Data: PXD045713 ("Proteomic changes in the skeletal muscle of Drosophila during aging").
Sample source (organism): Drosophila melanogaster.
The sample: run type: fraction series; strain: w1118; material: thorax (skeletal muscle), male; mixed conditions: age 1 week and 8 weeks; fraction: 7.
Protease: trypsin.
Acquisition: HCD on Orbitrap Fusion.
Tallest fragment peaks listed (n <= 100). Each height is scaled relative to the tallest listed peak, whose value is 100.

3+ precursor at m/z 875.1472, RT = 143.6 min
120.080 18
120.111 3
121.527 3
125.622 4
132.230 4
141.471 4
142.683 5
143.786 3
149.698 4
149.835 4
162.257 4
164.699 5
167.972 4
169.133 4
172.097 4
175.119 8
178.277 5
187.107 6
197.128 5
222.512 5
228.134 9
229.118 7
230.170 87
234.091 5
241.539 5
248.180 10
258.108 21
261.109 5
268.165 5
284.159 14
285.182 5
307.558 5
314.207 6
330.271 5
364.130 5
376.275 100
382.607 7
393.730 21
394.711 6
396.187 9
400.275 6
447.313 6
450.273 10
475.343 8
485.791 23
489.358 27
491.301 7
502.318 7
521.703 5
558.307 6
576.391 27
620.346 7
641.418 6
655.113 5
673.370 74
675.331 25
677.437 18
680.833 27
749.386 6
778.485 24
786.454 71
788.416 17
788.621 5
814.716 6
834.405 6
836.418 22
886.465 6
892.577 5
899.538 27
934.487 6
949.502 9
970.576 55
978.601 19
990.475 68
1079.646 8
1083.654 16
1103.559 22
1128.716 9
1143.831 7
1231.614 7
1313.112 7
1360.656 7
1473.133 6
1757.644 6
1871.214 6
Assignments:
376.275: y1 +K[TMT6plex]
489.358: y2 +L
576.391: y3 +S
677.437: y4 +T
778.485: y5 +T
978.601: y7 +SI
1079.646: y8 +T
675.331: b4
788.416: b5 +L
990.475: b7 +SD
1103.559: b8 +L
1231.614: b9 +Q
1360.656: b10 +E
230.170: cleaved tag
ID: [TMT6plex]-MEGQLSDLQEALTSITTSLK[TMT6plex]
Certainty: 0.99
Elemental formula: C107[13C]8H197N25[15N]2O39S | Calculated mass: 2622.4192 Da | Error: +0.2 ppm | From protein: Lectin type C (lectin-28C, Q9VLW1) | Taxon: Drosophila melanogaster | Observed mass: 2622.420 Da